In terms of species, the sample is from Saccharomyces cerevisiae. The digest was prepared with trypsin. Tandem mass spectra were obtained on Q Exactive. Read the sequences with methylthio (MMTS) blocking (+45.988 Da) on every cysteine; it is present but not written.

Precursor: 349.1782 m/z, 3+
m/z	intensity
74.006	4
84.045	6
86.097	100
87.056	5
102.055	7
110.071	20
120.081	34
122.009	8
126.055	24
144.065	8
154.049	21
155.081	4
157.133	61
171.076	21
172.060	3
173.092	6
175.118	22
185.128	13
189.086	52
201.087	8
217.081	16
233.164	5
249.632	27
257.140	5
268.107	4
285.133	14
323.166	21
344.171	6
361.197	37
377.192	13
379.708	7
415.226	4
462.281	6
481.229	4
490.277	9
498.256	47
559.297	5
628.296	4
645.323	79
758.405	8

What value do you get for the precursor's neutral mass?
The value is 1044.513 Da, the product of (m/z − 1.00728) and 3.

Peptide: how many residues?
The peptide has 8 residues.

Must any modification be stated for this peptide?
No, none.

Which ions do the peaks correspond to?
84.045,imm E-H2O
86.097,imm L/I
102.055,imm E
110.071,imm H
120.081,imm F
157.133,internal-AI-CO
173.092,internal-EA-CO
175.118,y1+
185.128,internal-AI
189.086,a2+
201.087,internal-EA
217.081,b2+
249.632,y3++
257.140,internal-FH-CO
285.133,internal-FH
323.166,y4++
344.171,y2-NH3+
361.197,y2+
379.708,y5++
415.226,y6++
481.229,y3-NH3+
498.256,y3+
628.296,y4-NH3+
645.323,y4+
758.405,y5+

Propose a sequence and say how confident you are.
SEAIFHWR
How sure: high

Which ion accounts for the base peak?
Peak at m/z 86.097, assigned imm L/I: the immonium ion of leucine or isoleucine.

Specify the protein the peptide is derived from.
Pleiotropic ABC efflux transporter of multiple drugs (PDR5, P33302), residues 865 to 872 (shared; other genes: 1).

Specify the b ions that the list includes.
b2.